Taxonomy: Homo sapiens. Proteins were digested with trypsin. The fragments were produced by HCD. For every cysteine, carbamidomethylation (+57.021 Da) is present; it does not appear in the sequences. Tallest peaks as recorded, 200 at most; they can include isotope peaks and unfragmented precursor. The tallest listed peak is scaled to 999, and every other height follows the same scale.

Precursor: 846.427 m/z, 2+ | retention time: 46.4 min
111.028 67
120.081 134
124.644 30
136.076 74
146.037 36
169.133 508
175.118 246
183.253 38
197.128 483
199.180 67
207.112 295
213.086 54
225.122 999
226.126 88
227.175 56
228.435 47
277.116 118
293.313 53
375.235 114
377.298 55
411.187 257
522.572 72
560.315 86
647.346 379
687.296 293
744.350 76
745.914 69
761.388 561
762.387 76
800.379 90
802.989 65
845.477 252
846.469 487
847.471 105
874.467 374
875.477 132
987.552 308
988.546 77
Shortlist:
#1 [+42.0106]-ISEGFELLNSGQSIR (very high)
Formula: C73H118N20O26
Protein: All-trans-retinol dehydrogenase [NAD(+)] ADH7 (ADH7, P40394)
Observed mass: 1690.839 Da
Order not fixed by the main ion series: I1-E6, G11-Q12, S13-I14
Peak annotations: immonium F at 120.081 | y1 at 175.118 | internal LL-CO at 199.180 | b2-H2O at 225.122 | b2-H2O M+1 at 226.126 | internal LL at 227.175 | internal FE at 277.116 | y3 at 375.235 | b4-H2O at 411.187 | y5 at 560.315 | y6 at 647.346 | b6-H2O at 687.296 | y7-NH3 at 744.350 | y7 at 761.388 | y7 M+1 at 762.387 | b7-H2O at 800.379 | y8 at 874.467 | y8 M+1 at 875.477 | y9 at 987.552